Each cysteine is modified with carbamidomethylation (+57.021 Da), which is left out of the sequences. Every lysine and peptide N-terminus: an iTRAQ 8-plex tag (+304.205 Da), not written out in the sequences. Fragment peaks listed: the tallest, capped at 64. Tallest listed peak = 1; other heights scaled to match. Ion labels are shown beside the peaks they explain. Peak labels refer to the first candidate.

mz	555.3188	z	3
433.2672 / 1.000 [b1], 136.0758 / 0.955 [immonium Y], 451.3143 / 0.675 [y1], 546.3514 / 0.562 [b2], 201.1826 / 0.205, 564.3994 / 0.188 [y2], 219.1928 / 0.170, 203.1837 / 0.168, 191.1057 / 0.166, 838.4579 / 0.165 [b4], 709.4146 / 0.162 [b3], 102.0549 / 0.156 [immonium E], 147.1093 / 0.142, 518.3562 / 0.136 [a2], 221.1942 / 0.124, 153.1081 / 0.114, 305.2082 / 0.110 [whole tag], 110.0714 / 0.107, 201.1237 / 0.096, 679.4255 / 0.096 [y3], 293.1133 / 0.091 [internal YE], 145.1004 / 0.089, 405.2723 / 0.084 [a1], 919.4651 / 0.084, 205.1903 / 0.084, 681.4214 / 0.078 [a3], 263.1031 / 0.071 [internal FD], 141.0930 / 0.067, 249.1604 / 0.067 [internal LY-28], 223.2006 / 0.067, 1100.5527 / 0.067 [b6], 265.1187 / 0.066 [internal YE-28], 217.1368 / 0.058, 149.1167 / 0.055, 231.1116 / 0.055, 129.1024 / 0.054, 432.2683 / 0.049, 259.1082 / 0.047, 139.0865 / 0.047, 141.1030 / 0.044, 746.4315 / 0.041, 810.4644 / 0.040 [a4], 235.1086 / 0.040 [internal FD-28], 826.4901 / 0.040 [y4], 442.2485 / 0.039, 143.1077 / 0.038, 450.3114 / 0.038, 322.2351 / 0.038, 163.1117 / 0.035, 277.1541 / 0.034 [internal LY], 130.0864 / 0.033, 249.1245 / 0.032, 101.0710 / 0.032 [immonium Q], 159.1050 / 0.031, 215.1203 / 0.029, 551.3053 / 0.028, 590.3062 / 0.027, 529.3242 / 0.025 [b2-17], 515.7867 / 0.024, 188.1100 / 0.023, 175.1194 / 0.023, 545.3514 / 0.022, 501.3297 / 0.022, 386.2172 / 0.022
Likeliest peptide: QLYEFDIK
Posterior probability: 0.99
Lower-ranked matches: -
Monoisotopic mass: 1662.9442 Da
Error: -5.8 ppm
Cleavages seen: 7 of 7

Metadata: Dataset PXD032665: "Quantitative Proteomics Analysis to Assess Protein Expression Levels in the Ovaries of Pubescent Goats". The biological material was derived from Capra hircus. The sample: strain: Anhui white goat; material: ovary; itraq mix: prepubertal and pubertal ovaries. enzyme=trypsin. The instrument used was Q Exactive HF.